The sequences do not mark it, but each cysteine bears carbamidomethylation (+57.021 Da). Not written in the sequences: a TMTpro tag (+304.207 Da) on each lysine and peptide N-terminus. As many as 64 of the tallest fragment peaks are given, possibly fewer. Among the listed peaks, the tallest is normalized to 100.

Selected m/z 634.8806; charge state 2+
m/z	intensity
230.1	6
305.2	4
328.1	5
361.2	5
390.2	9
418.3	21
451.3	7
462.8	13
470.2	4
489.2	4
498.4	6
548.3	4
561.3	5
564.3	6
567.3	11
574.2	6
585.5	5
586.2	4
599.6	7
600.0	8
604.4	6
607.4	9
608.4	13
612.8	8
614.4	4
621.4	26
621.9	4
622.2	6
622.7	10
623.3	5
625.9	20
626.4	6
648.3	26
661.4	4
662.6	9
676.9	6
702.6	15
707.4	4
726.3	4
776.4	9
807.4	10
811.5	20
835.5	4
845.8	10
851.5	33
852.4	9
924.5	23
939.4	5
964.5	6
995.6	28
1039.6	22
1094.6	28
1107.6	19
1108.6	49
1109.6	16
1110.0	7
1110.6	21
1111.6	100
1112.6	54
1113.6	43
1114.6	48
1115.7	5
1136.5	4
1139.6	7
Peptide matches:
* ITEYLAVR - 0.99
PTMs: only the fixed ones; Formula: C52[13C]7H98N12[15N]2O16; Mass error: +0.4 ppm; Intensity explained: 28%; Source protein: Lon protease (lon, A0ABY3WGJ4); Residues: 338-345; Measured neutral mass: 1267.747 Da
Assigned peaks: 621.4 = y5; 851.5 = y7; 418.3 = b1; 648.3 = b3; 811.5 = b4; 924.5 = b5; 995.6 = b6; 1094.6 = b7; 328.1 = y3-17; 604.4 = y5-17; 390.2 = a1; 625.9 = precursor-18^2+; 852.4 = y7 isotope

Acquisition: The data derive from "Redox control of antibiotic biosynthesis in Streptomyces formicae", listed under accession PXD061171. The sample analysed here came from Streptomyces formicae. The sample: material: whole-cell biomass; medium: SFM agar; time: 5 days growth. Protein cleavage by trypsin. Fragment spectra were generated by CID and measured on Orbitrap Eclipse. Fragment tolerance: 0.5 m/z.